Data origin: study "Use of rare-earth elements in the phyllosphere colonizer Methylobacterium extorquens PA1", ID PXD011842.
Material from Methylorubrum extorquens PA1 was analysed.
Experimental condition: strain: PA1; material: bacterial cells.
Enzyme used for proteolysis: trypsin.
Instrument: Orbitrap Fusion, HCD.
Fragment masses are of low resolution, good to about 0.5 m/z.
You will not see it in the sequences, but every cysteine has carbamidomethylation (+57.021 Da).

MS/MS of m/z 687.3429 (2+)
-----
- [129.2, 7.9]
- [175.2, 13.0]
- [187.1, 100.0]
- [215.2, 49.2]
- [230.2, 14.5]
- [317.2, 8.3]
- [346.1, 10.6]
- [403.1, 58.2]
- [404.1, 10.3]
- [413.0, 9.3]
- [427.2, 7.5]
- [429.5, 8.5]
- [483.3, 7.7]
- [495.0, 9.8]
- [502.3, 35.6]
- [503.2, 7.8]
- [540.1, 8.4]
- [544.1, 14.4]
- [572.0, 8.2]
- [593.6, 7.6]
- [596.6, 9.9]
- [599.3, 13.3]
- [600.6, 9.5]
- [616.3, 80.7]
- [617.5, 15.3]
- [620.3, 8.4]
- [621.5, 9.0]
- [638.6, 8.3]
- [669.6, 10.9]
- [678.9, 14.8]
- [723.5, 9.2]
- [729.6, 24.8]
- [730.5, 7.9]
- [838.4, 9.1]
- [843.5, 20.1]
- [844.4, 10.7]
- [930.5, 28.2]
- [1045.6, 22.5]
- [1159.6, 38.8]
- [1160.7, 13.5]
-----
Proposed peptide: TLNDSNLNVGGNR
Estimated probability: 99%
Molecular formula: C54H92N20O22 | Calculated mass: 1372.6695 Da | Error: +1.3 ppm | Cleavages seen: 9 of 12 | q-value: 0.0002 | Precursor neutral mass: 1372.671 Da | Stretches of unproven order: T1-L2, N6-L7, G11-N12
Ion assignments: 175.2 (y1), 187.1 (a2), 215.2 (b2), 346.1 (y3), 403.1 (y4), 404.1 (y4 iso1), 427.2 (b4-NH3), 502.3 (y5), 599.3 (y6-NH3), 616.3 (y6), 617.5 (y6 iso1), 843.5 (y8), 844.4 (y8 iso1), 930.5 (y9), 1045.6 (y10), 1159.6 (y11), 1160.7 (y11 iso1)